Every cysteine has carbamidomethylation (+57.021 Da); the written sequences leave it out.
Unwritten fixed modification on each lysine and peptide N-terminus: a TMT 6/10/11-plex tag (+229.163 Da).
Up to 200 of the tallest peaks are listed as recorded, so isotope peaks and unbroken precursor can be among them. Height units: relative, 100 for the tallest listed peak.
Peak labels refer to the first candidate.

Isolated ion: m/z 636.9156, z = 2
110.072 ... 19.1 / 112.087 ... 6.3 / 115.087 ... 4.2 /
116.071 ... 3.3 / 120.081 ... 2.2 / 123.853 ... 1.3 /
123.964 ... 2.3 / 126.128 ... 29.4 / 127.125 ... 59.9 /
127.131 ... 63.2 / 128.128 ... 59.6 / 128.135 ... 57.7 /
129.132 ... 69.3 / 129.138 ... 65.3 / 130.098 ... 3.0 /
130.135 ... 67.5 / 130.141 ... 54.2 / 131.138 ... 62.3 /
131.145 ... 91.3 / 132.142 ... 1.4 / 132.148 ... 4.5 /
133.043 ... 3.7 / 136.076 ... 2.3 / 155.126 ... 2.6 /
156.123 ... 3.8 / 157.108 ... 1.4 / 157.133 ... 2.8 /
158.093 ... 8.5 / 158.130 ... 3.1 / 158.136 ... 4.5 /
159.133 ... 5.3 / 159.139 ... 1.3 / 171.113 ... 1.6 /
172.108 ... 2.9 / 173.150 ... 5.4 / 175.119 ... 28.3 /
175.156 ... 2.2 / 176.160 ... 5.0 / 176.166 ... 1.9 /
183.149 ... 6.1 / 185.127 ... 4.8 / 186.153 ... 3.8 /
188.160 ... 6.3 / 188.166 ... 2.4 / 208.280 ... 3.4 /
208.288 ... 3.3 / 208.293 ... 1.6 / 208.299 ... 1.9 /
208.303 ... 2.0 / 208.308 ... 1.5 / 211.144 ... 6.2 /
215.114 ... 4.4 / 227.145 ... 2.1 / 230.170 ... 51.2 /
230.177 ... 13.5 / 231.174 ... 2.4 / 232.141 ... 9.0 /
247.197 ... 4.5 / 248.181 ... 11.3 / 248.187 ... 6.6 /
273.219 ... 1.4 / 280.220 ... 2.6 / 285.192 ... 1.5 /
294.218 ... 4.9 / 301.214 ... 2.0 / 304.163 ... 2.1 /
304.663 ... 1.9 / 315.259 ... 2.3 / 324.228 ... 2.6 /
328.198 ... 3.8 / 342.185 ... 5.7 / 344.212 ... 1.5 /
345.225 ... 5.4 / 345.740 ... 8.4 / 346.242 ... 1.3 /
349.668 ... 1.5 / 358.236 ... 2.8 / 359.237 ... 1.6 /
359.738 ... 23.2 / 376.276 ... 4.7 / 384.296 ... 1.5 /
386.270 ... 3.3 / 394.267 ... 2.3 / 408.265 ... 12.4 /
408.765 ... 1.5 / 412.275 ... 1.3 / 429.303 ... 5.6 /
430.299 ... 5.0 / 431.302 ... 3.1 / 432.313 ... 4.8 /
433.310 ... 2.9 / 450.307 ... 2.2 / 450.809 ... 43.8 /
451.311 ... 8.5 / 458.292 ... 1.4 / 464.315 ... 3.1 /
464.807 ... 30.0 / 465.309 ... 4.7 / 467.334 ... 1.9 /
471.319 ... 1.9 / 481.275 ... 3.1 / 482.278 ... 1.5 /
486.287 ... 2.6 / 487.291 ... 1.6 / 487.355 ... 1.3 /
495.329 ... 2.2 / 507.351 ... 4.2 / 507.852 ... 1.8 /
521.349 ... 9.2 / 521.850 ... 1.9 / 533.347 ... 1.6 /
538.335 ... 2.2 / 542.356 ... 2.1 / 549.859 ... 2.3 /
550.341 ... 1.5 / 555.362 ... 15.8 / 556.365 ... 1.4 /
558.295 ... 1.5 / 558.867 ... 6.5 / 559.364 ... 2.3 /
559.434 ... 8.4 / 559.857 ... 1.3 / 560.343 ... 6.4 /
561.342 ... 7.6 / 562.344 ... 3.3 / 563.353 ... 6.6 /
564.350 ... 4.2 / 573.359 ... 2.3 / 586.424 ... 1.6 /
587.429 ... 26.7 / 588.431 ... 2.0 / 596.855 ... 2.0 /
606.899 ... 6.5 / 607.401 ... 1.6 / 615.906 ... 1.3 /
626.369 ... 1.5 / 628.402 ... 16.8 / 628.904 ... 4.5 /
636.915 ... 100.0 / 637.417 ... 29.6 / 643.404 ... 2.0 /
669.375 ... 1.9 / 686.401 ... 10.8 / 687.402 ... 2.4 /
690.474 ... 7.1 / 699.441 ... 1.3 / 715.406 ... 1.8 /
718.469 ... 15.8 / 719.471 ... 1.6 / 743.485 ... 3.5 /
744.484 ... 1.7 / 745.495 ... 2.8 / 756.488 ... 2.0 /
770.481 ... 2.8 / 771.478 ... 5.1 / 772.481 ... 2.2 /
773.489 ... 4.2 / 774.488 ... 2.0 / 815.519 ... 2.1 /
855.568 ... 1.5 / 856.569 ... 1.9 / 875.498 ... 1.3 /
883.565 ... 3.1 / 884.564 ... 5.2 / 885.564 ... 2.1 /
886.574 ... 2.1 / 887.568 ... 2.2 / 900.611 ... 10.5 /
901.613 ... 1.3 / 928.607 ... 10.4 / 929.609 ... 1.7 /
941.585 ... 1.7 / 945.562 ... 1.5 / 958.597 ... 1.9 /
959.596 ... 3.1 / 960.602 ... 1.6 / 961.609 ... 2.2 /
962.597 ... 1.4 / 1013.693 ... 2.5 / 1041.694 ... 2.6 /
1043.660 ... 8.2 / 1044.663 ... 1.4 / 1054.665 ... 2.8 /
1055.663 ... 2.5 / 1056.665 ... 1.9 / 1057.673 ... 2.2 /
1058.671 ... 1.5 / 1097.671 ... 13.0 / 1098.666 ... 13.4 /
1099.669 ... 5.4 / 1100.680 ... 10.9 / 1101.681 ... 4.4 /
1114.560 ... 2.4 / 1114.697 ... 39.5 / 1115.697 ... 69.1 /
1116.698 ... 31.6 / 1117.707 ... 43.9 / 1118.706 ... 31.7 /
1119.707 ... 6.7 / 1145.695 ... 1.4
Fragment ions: 175.119 is y1 +R; 232.141 is y2 +G; 345.225 is y3 +I; 555.362 is y5 +PI; 686.401 is y6 +M; 587.429 is b1 +K; 718.469 is b2 +M; 815.519 is b3 +P; 928.607 is b4 +I; 464.807 is b4++; 1041.694 is b5 +I; 521.349 is b5++; 549.859 is b6++ +G; 157.108 is y1-H2O; 158.093 is y1-NH3; 215.114 is y2-NH3; 328.198 is y3-NH3; 538.335 is y5-NH3; 669.375 is y6-NH3; 559.434 is a1; 690.474 is a2; 900.611 is a4; 1013.693 is a5; 628.402 is p-NH3++; 636.915 is p++; 324.228 is internal PII; 342.185 is internal MPI; 112.087 is immonium R-NH3; 230.170 is cleaved tag; 126.128 is tag reporter; 127.125 is tag reporter; 127.131 is tag reporter; 128.128 is tag reporter; 128.135 is tag reporter; 129.132 is tag reporter; 129.138 is tag reporter; 130.135 is tag reporter; 130.141 is tag reporter; 131.138 is tag reporter; 131.145 is tag reporter; 132.142 is tag reporter 13C; 132.148 is tag reporter 13C; 231.174 is cleaved tag 13C; 465.309 is b4++ 13C; 521.850 is b5++ 13C; 556.365 is y5 13C; 588.431 is b1 13C; 628.904 is p-NH3++ 13C; 637.417 is p++ 13C; 687.402 is y6 13C; 719.471 is b2 13C; 901.613 is a4 13C; 929.609 is b4 13C
Match: KMPIIGR
Posterior probability: 0.95
Competing matches: none in contention
Modified residues: only the fixed ones; Formula: C52[13C]8H107N13[15N]2O12S; Error: +1.0 ppm; Explained intensity: 60%; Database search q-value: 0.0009; From protein: Sphingosine-1-phosphate lyase 1 (SGPL1, O95470)

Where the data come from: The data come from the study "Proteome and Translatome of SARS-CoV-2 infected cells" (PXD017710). The specimen is from Homo sapiens. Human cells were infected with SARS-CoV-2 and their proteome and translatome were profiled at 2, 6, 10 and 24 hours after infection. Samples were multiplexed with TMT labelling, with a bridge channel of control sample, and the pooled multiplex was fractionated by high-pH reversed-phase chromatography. Experimental condition: run type: fraction series; material: cells; fraction: 8. Enzymatic digestion was performed using trypsin. Instrument: Q Exactive HF, HCD.